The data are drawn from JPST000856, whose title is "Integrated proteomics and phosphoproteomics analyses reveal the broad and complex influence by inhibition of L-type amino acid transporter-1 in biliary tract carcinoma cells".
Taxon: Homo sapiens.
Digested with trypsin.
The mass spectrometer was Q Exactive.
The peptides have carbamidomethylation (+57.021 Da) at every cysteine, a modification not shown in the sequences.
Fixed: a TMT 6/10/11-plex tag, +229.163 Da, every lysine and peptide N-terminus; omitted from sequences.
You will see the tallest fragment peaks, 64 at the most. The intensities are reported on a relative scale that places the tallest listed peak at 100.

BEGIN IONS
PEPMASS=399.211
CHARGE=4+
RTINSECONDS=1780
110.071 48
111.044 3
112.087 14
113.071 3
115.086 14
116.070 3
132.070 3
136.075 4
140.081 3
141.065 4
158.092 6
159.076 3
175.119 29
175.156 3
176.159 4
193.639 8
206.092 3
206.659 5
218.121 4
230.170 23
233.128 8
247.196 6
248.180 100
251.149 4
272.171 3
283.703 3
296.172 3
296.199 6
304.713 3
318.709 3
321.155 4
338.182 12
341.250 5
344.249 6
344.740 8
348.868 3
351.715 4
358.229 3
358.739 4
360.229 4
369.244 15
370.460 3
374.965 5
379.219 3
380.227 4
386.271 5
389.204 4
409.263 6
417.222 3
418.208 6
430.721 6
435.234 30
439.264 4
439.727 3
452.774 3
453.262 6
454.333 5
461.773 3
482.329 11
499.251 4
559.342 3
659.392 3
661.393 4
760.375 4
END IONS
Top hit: RIHT(+79.97)GERPYR
Assignment confidence: 0.50
Other candidates: RLHT(+79.97)GERPYR 0.50
Observed mass: 1592.815 Da
Assigned peaks under the best match: 110.07 -> imm H, 435.23 -> y3, 175.12 -> y1, 230.17 -> whole tag, 112.09 -> imm R-17, 338.18 -> y2, 482.33 -> b2-17, 193.64 -> b1^2, 453.26 -> b6-98^2, 418.21 -> y3-17, 430.72 -> y7-98^2, 158.09 -> y1-17, 386.27 -> b1, 499.25 -> y8-98^2, 136.08 -> imm Y, 760.38 -> y6-17, 321.16 -> y2-17, 389.20 -> y6^2, 360.23 -> b4-98^2, 218.12 -> y3^2, 417.22 -> y3-18, 296.17 -> y4^2, 318.71 -> b3^2